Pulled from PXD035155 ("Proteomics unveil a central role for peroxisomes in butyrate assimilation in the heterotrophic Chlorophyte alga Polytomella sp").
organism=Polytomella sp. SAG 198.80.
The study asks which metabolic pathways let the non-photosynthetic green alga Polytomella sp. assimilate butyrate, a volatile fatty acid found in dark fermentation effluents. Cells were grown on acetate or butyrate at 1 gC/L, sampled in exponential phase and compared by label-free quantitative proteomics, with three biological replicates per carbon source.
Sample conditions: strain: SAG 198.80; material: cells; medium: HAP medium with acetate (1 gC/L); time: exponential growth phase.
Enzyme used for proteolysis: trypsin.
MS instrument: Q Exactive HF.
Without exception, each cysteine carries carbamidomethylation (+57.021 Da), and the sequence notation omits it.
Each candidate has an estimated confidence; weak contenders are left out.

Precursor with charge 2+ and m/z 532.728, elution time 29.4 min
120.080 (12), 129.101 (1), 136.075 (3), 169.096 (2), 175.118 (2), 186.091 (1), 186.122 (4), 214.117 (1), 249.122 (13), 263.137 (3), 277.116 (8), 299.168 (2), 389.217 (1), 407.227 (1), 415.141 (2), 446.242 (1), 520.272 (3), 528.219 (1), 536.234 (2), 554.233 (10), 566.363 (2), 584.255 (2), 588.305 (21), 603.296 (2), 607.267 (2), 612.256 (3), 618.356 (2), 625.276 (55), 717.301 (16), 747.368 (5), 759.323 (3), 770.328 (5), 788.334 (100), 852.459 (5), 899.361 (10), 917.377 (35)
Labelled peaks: 120.080 (immonium F) | 136.075 (immonium Y) | 249.122 (a2+) | 277.116 (b2+) | 415.141 (y4+) | 528.219 (y5+) | 607.267 (y6-H2O+) | 625.276 (y6+) | 770.328 (y7-H2O+) | 788.334 (y7+) | 899.361 (y8-H2O+) | 917.377 (y8+)
Assignment: FEYPISESA, carrying a sodium ion in place of a proton (+21.982 Da) at an undetermined site
Certainty: probable
Protein match: 40S ribosomal protein S7 (PPAR00522_LOCUS22298, A0A7S0YU64) | Position in protein: 182-190